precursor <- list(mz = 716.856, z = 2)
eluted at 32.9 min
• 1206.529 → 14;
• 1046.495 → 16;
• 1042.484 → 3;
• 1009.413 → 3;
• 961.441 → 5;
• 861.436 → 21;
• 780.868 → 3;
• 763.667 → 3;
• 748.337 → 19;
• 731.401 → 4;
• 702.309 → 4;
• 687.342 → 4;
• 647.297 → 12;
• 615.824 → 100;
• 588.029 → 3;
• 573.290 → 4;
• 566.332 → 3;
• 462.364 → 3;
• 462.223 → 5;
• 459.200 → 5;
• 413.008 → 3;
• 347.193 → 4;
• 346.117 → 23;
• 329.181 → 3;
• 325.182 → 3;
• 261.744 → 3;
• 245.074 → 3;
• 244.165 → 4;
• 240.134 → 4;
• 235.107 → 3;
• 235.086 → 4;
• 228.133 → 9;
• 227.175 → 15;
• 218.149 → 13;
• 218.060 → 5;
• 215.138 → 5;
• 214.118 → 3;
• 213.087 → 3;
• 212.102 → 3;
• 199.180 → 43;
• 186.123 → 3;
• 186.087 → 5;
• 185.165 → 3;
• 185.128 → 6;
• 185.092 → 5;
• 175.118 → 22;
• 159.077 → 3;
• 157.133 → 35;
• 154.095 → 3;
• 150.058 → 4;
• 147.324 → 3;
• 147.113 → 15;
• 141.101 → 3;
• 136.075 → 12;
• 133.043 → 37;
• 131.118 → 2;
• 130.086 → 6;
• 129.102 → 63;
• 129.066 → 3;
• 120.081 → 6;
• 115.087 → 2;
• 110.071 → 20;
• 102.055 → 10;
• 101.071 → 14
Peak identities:
- y1 +K, 147.113
- y2 +A, 218.149
- y3 +E, 347.193
- y4 +D, 462.223
- y6 +NA, 647.297
- y7 +T, 748.337
- y8 +L, 861.436
- y10 +GQ, 1046.495
- y11 +C[Carbamidomethyl], 1206.529
- b2 +LL, 227.175
- y1-H2O, 129.102
- y1-NH3, 130.086
- y3-H2O, 329.181
- a2, 199.180
- int C[Carbamidomethyl]GQ, 346.117
- int LC[Carbamidomethyl]GQ, 459.200
- Imm-Q, 101.071
- Imm-E, 102.055
- Imm-C(cam), 133.043
Proposed sequence: LLC[Carbamidomethyl]GQLTNADEAK
Estimated confidence: confident, 99%
Chemical formula: C59H101N17O22S; Theoretical neutral mass: 1431.7028 Da; Matched intensity: 50%; Bonds covered: 9 of 12; From protein: Rho GTPase-activating protein 25 (ARHGAP25, P42331); Observed mass: 1431.697 Da

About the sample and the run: The sample analysed here came from Homo sapiens. Recorded for this sample: clinical group: rheumatoid arthritis; material: CD14+ monocytes; treatment: tocilizumab; time: 4 months; method: LC-MS/MS Q Exactive. The experiment used HCD for fragmentation.